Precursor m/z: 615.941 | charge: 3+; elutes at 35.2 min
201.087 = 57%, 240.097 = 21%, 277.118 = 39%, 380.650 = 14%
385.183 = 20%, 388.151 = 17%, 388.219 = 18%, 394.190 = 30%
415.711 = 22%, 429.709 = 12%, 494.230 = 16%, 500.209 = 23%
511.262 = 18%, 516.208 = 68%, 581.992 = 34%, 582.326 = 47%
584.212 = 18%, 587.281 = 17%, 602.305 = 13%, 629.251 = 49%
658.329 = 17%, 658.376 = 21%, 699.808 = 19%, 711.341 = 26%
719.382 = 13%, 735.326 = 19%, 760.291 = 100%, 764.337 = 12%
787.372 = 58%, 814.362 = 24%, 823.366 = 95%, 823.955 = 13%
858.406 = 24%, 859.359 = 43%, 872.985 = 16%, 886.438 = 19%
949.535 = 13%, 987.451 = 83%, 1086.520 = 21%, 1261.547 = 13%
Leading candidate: AEPRQEFEVMEDHAGT
Assignment confidence: 99%
Other candidates: nothing close
Calculated monoisotopic mass: 1844.7999 Da
Backbone bonds with an ion: 8 of 15
Source protein: Microtubule-associated protein tau (MAPT, P10636)
Residues: 2-17
Precursor neutral mass: 1844.801 Da
Order not fixed by the main ion series: A1-E2, P3-E6, H13-T16
Peak assignments: 385.183 y4, 500.209 y5, 629.251 y6, 760.291 y7, 380.650 y7(2+), 859.359 y8, 823.366 y14(2+), 201.087 b2, 711.341 b6, 858.406 b7, 429.709 b7(2+), 987.451 b8, 494.230 b8(2+), 1086.520 b9, 814.362 y14-18(2+), 277.118 int. EF, 511.262 int. EPRQ, 658.329 int. PRQEF, 787.372 int. PRQEFE

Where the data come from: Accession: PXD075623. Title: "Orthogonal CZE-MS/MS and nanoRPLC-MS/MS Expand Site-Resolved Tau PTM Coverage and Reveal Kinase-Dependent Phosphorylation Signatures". This one is from Homo sapiens. Sample details: material: recombinant tau protein; treatment: GSK3β in vitro phosphorylation; tau isoform: 2N4R. Protein cleavage by trypsin. Run on Orbitrap Exploris 480, fragmented with HCD.